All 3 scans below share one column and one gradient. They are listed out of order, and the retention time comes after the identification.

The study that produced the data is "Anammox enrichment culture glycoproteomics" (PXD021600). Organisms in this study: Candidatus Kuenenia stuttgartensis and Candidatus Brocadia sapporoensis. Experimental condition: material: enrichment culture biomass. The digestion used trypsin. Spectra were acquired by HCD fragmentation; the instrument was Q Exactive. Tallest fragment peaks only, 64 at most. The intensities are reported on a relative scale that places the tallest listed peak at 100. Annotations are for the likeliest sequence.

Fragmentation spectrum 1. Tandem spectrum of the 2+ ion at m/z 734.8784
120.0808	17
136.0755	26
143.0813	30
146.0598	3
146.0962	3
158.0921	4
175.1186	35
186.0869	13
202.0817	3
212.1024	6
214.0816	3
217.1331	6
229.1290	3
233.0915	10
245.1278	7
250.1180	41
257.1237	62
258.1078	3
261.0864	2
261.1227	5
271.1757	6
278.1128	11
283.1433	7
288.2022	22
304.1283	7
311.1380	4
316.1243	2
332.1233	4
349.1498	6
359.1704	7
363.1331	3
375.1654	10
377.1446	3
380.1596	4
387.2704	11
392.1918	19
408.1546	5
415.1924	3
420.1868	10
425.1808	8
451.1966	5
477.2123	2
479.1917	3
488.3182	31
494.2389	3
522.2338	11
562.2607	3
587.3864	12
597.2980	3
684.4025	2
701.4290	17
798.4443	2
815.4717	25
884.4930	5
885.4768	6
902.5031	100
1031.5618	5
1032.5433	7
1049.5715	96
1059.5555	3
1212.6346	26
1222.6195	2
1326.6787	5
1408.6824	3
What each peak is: y1 +R = 175.1186, y2 +I = 288.2022, y3 +V = 387.2704, y4 +T = 488.3182, y5 +V = 587.3864, y6 +N = 701.4290, y7 +N = 815.4717, y8 +S = 902.5031, y9 +F = 1049.5715, y10 +Y = 1212.6346, y11 +N = 1326.6787, b2 +AA = 143.0813, b3 +N = 257.1237, b4 +Y = 420.1868, y1-NH3 = 158.0921, y2-NH3 = 271.1757, y6-NH3 = 684.4025, y7-NH3 = 798.4443, y8-H2O = 884.4930, y8-NH3 = 885.4768, y9-H2O = 1031.5618, y9-NH3 = 1032.5433, a3 = 229.1290, a4 = 392.1918, internal AN = 186.0869, internal SN = 202.0817, internal NY-CO = 250.1180, internal NY = 278.1128, internal YF-CO = 283.1433, internal YF = 311.1380, internal SNN = 316.1243, internal ANY = 349.1498, internal SNNV = 415.1924, internal NYF = 425.1808, immonium F = 120.0808, immonium Y = 136.0755
Candidate peptides:
  AANYFSNNVTVIR: very high
Retention time: 20.3 min

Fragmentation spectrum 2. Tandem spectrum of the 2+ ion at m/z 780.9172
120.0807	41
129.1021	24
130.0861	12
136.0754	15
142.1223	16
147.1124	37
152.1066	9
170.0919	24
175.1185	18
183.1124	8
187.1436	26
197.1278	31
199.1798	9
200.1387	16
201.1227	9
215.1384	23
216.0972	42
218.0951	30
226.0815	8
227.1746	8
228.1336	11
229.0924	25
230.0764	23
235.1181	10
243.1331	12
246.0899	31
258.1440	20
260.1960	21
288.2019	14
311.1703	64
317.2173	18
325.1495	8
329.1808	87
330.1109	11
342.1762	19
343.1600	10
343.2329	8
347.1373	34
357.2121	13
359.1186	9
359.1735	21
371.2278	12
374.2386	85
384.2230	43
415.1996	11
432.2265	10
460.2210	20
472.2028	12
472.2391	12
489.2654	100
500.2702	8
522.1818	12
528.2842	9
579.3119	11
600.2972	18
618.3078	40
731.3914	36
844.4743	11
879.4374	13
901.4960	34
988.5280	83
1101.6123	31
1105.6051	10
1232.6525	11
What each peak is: y1 +K = 147.1124, y2 +L = 260.1960, y3 +N = 374.2386, y4 +N(deam) = 489.2654, y5 +E = 618.3078, y6 +L = 731.3914, y7 +I = 844.4743, y8 +G = 901.4960, y9 +S = 988.5280, y10 +L = 1101.6123, y11 +M = 1232.6525, b2 +LT = 215.1384, b3 +N = 329.1808, b4 +M = 460.2210, y1-H2O = 129.1021, y1-NH3 = 130.0861, y3-NH3 = 357.2121, y4-NH3 = 472.2391, y5-H2O = 600.2972, b2-H2O = 197.1278, b3-H2O = 311.1703, a2 = 187.1436, a4 = 432.2265, internal LS-H2O = 183.1124, internal IL-CO = 199.1798, internal NL-CO = 200.1387, internal LS = 201.1227, internal TN = 216.0972, internal NM-CO = 218.0951, internal IL = 227.1746, internal NL = 228.1336, internal N(deam)N = 230.0764, internal LE = 243.1331, internal NM = 246.0899, internal LSG = 258.1440, internal N(deam)NL = 343.1600, internal TNM = 347.1373, internal EN(deam)N = 359.1186, internal NML = 359.1735, internal LSGI = 371.2278, internal LEN(deam)N = 472.2028
Candidate peptides:
  LTNMLSGILEN(deam)NLK: high
Retention time: 29.7 min

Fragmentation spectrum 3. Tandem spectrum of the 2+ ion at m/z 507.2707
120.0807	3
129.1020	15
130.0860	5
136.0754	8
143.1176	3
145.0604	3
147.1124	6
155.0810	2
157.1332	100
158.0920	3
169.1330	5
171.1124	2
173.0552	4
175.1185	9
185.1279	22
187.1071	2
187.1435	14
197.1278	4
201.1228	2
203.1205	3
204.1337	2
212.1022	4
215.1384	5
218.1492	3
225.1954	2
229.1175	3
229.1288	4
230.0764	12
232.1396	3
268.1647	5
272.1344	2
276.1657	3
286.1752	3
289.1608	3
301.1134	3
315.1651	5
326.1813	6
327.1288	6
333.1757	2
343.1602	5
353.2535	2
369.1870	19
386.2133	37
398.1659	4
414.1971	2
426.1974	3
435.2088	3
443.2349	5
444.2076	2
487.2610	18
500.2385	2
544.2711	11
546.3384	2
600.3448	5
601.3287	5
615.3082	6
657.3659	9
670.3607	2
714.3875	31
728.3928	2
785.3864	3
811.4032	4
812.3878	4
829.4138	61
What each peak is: y1 +R = 175.1185, y2 +G = 232.1396, y3 +G = 289.1608, y4 +P = 386.2133, y5 +T = 487.2610, y6 +L = 600.3448, y7 +G = 657.3659, y8 +G = 714.3875, y9 +N(deam) = 829.4138, b2 +AI = 185.1279, b5 +N(deam)GG = 414.1971, y1-NH3 = 158.0920, y3-NH3 = 272.1344, y4-NH3 = 369.1870, y9-H2O = 811.4032, y9-NH3 = 812.3878, a2 = 157.1332, internal GL-CO = 143.1176, internal N(deam)G-CO = 145.0604, internal PG = 155.0810, internal GL = 171.1124, internal N(deam)G = 173.0552, internal LT-CO = 187.1435, internal LT-H2O = 197.1278, internal IN(deam)-CO = 201.1228, internal PGG = 212.1022, internal LT = 215.1384, internal IN(deam) = 229.1175, internal N(deam)GG = 230.0764, internal IN(deam)GG = 343.1602
Candidate peptides:
  AIN(deam)GGLTPGGR: very high
Retention time: 12.5 min